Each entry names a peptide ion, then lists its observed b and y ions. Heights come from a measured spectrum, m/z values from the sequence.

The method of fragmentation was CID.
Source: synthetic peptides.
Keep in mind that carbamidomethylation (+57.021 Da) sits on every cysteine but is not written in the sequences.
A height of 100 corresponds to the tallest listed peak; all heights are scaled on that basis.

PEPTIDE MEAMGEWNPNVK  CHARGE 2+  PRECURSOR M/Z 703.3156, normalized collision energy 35
- (246.181, 3) = y2
- (261.090, 16) = b2
- (332.127, 45) = b3
- (360.224, 3) = y3
- (443.725, 2) = y7^2
- (457.277, 77) = y4
- (463.168, 12) = b4
- (472.235, 2) = y8^2
- (520.189, 7) = b5
- (537.755, 5) = y9^2
- (571.320, 45) = y5
- (573.274, 26) = y10^2
- (637.795, 7) = y11^2
- (649.232, 32) = b6
- (757.399, 69) = y6
- (835.311, 25) = b7
- (886.442, 21) = y7
- (943.463, 100) = y8
- (949.354, 46) = b8
- (1046.407, 2) = b9
- (1074.504, 29) = y9
- (1145.541, 39) = y10
- (1160.450, 3) = b10
- (1259.518, 18) = b11
- (1274.583, 2) = y11

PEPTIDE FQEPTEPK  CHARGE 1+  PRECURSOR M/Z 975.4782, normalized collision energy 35
- (405.177, 12) = b3
- (474.256, 4) = y4
- (502.230, 3) = b4
- (571.309, 100) = y5
- (603.277, 6) = b5
- (700.351, 16) = y6
- (732.320, 86) = b6
- (828.410, 2) = y7
- (829.373, 3) = b7

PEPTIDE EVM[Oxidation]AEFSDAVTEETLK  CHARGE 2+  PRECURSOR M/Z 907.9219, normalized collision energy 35
- (361.245, 8) = y3
- (376.154, 4) = b3
- (447.191, 4) = b4
- (490.287, 24) = y4
- (503.259, 1) = y9^2
- (576.233, 20) = b5
- (619.330, 22) = y5
- (620.309, 6) = y11^2
- (720.377, 100) = y6
- (723.302, 19) = b6
- (793.866, 45) = y14^2
- (810.334, 15) = b7
- (819.446, 30) = y7
- (843.401, 15) = y15^2
- (890.483, 84) = y8
- (925.361, 4) = b8
- (996.398, 12) = b9
- (1005.510, 38) = y9
- (1092.542, 88) = y10
- (1095.466, 34) = b10
- (1196.514, 7) = b11
- (1239.610, 99) = y11
- (1325.557, 9) = b12
- (1368.653, 18) = y12
- (1439.690, 18) = y13
- (1454.599, 6) = b13
- (1555.647, 2) = b14
- (1586.725, 2) = y14
- (1668.731, 4) = b15

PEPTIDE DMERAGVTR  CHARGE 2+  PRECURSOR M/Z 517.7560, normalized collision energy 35
- (175.119, 7) = y1
- (247.075, 2) = b2
- (276.167, 2) = y2
- (330.201, 16) = y6^2
- (375.235, 2) = y3
- (376.117, 2) = b3
- (380.176, 2) = b7^2
- (394.722, 12) = y7^2
- (430.700, 4) = b8^2
- (432.257, 8) = y4
- (460.243, 100) = y8^2
- (503.294, 29) = y5
- (532.218, 4) = b4
- (603.255, 7) = b5
- (659.395, 2) = y6
- (660.277, 11) = b6
- (759.345, 6) = b7
- (860.393, 6) = b8

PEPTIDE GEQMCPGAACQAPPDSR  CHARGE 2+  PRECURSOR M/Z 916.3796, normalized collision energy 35
- (262.151, 5) = y2
- (315.130, 4) = b3
- (377.178, 4) = y3
- (446.170, 3) = b4
- (474.231, 3) = y4
- (571.283, 100) = y5
- (606.201, 14) = b5
- (613.783, 4) = y12^2
- (642.321, 14) = y6
- (693.798, 8) = y13^2
- (703.254, 2) = b6
- (759.318, 5) = y14^2
- (760.275, 2) = b7
- (770.379, 6) = y7
- (823.348, 8) = y15^2
- (831.312, 9) = b8
- (902.349, 9) = b9
- (930.410, 14) = y8
- (1001.447, 17) = y9
- (1062.380, 3) = b10
- (1072.484, 3) = y10
- (1129.505, 3) = y11
- (1190.439, 9) = b11
- (1226.558, 73) = y12
- (1261.476, 80) = b12
- (1358.529, 4) = b13
- (1386.589, 12) = y13
- (1517.629, 2) = y14
- (1570.608, 5) = b15
- (1657.640, 2) = b16